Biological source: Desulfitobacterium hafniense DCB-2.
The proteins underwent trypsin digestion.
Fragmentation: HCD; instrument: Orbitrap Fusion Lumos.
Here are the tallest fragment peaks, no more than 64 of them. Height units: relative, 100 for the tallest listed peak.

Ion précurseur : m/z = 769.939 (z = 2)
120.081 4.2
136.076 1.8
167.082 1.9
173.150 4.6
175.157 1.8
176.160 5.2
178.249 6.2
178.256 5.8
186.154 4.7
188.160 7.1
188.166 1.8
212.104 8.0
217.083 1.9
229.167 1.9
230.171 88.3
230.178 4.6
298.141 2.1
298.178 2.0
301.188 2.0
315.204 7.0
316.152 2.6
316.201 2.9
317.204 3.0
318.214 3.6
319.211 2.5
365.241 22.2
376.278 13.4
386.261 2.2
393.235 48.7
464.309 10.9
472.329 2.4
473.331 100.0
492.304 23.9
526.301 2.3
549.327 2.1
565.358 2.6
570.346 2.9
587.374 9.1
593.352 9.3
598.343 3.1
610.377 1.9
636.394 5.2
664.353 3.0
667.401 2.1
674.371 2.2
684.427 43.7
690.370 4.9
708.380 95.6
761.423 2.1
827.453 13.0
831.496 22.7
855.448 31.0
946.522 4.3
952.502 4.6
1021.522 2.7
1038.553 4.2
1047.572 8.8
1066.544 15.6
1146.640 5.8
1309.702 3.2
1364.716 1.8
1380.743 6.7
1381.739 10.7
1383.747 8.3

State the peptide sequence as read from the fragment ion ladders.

The neutral mass is 1537.863 Da for the 2+ precursor at m/z 769.939.

y ladder, read from the C-terminal end, beginning with water plus a proton (19.018):
y1 376.278: +357.260 = K(+229.16)
y2 473.331: +97.053 = P
y3 587.374: +114.043 = N
y4 684.427: +97.053 = P
y5 831.496: +147.069 = F
y6 946.522: +115.026 = D
y7 1047.572: +101.050 = T
y8 1146.640: +99.068 = V
From the last y ion up to MH+: 392.23 = Y with the terminal +229.16

Take a proton (1.007) as the start and read the b series from the N-terminus:
b1 393.235: +392.228 = Y with the terminal +229.16
b2 492.304: +99.069 = V
b3 593.352: +101.048 = T
b4 708.380: +115.028 = D
b5 855.448: +147.068 = F
b6 952.502: +97.054 = P
b7 1066.544: +114.042 = N
End of the b ladder to MH+ - H2O: 454.32 = a mass that would fit K(+229.16) + P

With a calculated mass of 1537.855 Da, (tmt)-YVTDFPNPK(tmt) is the matched peptide.

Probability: 99%
Ions assigned:
mz,ion
376.278,y1
473.331,y2
587.374,y3
684.427,y4
831.496,y5
946.522,y6
1047.572,y7
1146.640,y8
393.235,b1
492.304,b2
593.352,b3
708.380,b4
855.448,b5
952.502,b6
1066.544,b7
570.346,y3-NH3
667.401,y4-NH3
690.370,b4-H2O
365.241,a1
464.309,a2
565.358,a3
827.453,a5
1038.553,a7
761.423,precursor-NH3(2+)
212.104,internal PN
217.083,internal TD
298.141,internal VTD-H2O
316.152,internal VTD
120.081,Imm-F
136.076,Imm-Y
230.171,cleaved tag